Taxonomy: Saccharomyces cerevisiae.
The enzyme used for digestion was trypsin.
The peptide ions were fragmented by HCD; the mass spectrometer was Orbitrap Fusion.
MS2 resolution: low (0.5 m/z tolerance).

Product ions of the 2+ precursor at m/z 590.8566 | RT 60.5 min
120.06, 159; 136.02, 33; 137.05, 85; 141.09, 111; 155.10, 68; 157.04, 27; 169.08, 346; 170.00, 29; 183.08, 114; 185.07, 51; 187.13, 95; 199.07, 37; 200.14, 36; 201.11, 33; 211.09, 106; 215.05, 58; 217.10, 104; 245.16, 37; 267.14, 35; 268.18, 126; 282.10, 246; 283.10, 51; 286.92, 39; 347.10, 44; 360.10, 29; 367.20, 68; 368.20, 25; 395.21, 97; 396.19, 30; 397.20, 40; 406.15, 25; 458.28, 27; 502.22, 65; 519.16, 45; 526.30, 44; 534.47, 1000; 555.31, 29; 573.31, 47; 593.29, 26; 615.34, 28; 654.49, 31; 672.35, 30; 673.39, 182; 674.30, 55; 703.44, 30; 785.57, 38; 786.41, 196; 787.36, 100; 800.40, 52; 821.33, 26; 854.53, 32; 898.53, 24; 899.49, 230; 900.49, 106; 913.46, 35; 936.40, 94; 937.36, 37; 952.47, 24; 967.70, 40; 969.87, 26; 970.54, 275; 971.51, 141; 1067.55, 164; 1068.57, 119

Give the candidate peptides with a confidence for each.
IPALIFEEIK[Label:13C(6)15N(2)] (near certain, 99%)

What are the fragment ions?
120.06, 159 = immonium F; 136.02, 33 = unknown; 137.05, 85 = y1-H2O; 141.09, 111 = unknown; 155.10, 68 = y1; 157.04, 27 = unknown; 169.08, 346 = unknown; 170.00, 29 = unknown; 183.08, 114 = a2; 185.07, 51 = unknown; 187.13, 95 = unknown; 199.07, 37 = unknown; 200.14, 36 = unknown; 201.11, 33 = unknown; 211.09, 106 = b2; 215.05, 58 = unknown; 217.10, 104 = unknown; 245.16, 37 = unknown; 267.14, 35 = unknown; 268.18, 126 = y2; 282.10, 246 = b3; 283.10, 51 = unknown; 286.92, 39 = unknown; 347.10, 44 = unknown; 360.10, 29 = unknown; 367.20, 68 = a4; 368.20, 25 = unknown; 395.21, 97 = b4; 396.19, 30 = b4+i; 397.20, 40 = y3; 406.15, 25 = unknown; 458.28, 27 = unknown; 502.22, 65 = unknown; 519.16, 45 = unknown; 526.30, 44 = y4; 534.47, 1000 = y9^2; 555.31, 29 = unknown; 573.31, 47 = unknown; 593.29, 26 = unknown; 615.34, 28 = unknown; 654.49, 31 = unknown; 672.35, 30 = unknown; 673.39, 182 = y5; 674.30, 55 = y5+i; 703.44, 30 = unknown; 785.57, 38 = unknown; 786.41, 196 = y6; 787.36, 100 = y6+i; 800.40, 52 = unknown; 821.33, 26 = unknown; 854.53, 32 = unknown; 898.53, 24 = unknown; 899.49, 230 = y7; 900.49, 106 = y7+i; 913.46, 35 = b8; 936.40, 94 = unknown; 937.36, 37 = unknown; 952.47, 24 = y8-H2O; 967.70, 40 = unknown; 969.87, 26 = unknown; 970.54, 275 = y8; 971.51, 141 = y8+i; 1067.55, 164 = y9; 1068.57, 119 = y9+i

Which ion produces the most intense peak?
m/z 534.47 is y9^2: the last 9 residues (PALIFEEIK), charge 2+.

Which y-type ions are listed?
y1, y2, y3, y4, y5, y6, y7, y8 and y9.

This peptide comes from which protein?
Casein kinase II subunit alpha' (CKA2, P19454), residues 119 to 128.

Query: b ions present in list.
b2, b3, b4 and b8.